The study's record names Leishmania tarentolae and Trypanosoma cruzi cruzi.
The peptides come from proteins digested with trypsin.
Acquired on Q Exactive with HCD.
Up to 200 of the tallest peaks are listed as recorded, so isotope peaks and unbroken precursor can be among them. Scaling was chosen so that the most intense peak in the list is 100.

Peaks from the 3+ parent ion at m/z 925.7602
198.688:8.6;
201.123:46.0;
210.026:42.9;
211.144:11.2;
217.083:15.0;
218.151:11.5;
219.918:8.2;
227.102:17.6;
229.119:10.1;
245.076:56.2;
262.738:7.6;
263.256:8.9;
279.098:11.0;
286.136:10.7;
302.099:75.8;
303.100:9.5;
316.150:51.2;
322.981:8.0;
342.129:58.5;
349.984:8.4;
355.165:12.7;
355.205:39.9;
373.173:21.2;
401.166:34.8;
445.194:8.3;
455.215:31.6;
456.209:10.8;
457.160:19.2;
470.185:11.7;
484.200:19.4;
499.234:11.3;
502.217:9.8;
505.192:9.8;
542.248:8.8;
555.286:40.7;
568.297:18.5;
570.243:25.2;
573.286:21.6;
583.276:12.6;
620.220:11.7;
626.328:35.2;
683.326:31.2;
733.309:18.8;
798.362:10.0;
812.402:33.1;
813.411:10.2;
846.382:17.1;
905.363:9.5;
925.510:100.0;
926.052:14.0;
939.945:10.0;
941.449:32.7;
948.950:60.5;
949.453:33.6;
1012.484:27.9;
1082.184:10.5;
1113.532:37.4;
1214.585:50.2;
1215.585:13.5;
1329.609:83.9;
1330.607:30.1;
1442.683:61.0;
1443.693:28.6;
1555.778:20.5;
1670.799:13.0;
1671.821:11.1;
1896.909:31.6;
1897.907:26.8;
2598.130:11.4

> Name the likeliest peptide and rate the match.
{"SIDEGVYDPEDLLDTTAEWAAEHAK": "99%"}

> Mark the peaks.
y12 = 1329.61 | internal-DEG = 302.10 | y13 = 1442.68 | y17++ = 948.95 | internal-DPE = 342.13 | internal-DE = 245.08 | b3 = 316.15 | y11 = 1214.59 | b2 = 201.12 | y5 = 555.29 | y3 = 355.21 | y10 = 1113.53 | y6 = 626.33 | internal-DEGV = 401.17 | y17++ M+1 = 949.45 | y7 = 812.40 | y8 = 941.45 | y17 = 1896.91 | internal-PEDL = 455.22 | internal-PEDLLD = 683.33 | y12 M+1 = 1330.61 | y13 M+1 = 1443.69 | y9 = 1012.48 | y17 M+1 = 1897.91 | y14 = 1555.78 | b5-H2O = 484.20 | internal-DPED = 457.16 | internal-PEDLL = 568.30 | internal-PE = 227.10 | internal-DT = 217.08 | y11 M+1 = 1215.59 | y15 = 1670.80 | b6-H2O = 583.28 | y2 = 218.15 | internal-YD = 279.10 | y7 M+1 = 813.41 | internal-ID = 229.12 | y17-H2O++ = 939.95 | b5 = 502.22 | internal-YDPE = 505.19 | internal-DEG M+1 = 303.10 | b4 = 445.19